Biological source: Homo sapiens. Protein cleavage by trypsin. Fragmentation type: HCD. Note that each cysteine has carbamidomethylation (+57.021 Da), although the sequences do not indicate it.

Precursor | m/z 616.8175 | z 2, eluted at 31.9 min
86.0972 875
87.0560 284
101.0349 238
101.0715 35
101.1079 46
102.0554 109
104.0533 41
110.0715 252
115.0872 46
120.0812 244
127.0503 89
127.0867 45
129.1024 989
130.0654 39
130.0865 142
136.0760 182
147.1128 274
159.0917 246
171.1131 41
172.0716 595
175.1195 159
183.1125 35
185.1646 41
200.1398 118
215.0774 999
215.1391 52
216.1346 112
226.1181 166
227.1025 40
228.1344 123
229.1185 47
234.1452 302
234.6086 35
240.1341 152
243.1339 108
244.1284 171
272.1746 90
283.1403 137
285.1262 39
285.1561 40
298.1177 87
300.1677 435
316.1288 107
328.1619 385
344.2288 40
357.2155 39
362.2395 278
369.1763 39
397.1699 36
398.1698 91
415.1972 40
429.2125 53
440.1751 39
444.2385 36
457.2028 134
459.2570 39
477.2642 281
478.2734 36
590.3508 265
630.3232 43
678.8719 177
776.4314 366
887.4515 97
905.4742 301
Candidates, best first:
1) [+43.0058]-GNLEWLDKSK | very high
Mods: carbamylation on the N-terminus | Elemental formula: C54H85N15O18 | Calculated mass: 1231.6197 Da | Precursor mass error: +0.6 ppm | Share of listed intensity explained: 73% | Bonds covered: 9 of 9 | Source protein: Vacuolar protein-sorting-associated protein 25 (VPS25, Q9BRG1) | Taxon: Homo sapiens | Measured neutral mass: 1231.620 Da | Residues whose order the peaks leave open: none
Fragment annotation:
immonium L/I 86.0972
immonium N 87.0560
b1 101.0349
immonium K 101.1079
immonium E 102.0554
y1-H2O 129.1024
y1-NH3 130.0865
y1 147.1128
immonium W 159.0917
internal-NL-CO 200.1398
b2 215.0774
internal-LE-CO 215.1391
y2-H2O 216.1346
internal-NL 228.1344
internal-LD 229.1185
y2 234.1452
internal-LE 243.1339
internal-DK 244.1284
internal-EW-H2O 298.1177
a3 300.1677
internal-EW 316.1288
b3 328.1619
y3-H2O 344.2288
internal-LDK 357.2155
y3 362.2395
internal-WLD 415.1972
a4 429.2125
b4-NH3 440.1751
y7-H2O^2 444.2385
b4 457.2028
y4-H2O 459.2570
y4 477.2642
y5 590.3508
y6 776.4314
y7 905.4742